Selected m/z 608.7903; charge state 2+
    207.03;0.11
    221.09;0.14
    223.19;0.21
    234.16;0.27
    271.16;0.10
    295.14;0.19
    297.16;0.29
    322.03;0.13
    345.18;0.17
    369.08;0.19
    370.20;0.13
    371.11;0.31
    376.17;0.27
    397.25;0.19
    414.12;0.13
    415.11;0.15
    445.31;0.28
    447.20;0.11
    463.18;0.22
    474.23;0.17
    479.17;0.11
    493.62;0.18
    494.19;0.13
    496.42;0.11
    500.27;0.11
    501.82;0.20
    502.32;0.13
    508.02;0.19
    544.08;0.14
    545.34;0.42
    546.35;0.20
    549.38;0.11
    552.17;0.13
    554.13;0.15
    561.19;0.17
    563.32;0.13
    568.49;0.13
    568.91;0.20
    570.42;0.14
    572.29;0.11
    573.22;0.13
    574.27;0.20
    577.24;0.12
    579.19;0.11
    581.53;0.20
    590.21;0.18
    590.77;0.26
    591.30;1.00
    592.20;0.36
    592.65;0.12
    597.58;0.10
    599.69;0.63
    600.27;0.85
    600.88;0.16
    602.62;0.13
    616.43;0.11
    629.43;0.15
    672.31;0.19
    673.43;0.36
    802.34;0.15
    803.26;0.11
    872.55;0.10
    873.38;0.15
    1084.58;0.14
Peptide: VDEAEGAAEIGR
Conf.: 99%
Mods: none
Formula: C49H81N15O21
Calculated mass: 1215.5731 Da
Error: -5.8 ppm
Intensity explained: 27%
Neutral mass: 1215.566 Da
Fragment ions: {"345.18": "y3", "474.23": "y4", "545.34": "y5", "616.43": "y6", "673.43": "y7", "802.34": "y8", "873.38": "y9", "501.82": "y10++", "415.11": "b4", "544.08": "b5", "672.31": "b7", "872.55": "b9", "397.25": "b4-H2O", "600.27": "precursor-H2O++", "546.35": "y5 iso1"}

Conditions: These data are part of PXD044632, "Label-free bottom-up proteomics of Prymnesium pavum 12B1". The sample material stems from Prymnesium parvum. Recorded for this sample: strain: 12B1; material: lyophilized cell pellet; extract: tryptic peptides (urea/SDS lysate). The proteins had been digested by trypsin. Precursors were fragmented using CID; instrument: Orbitrap Fusion. Fragments were measured at unit resolution, so match them within 0.5 m/z.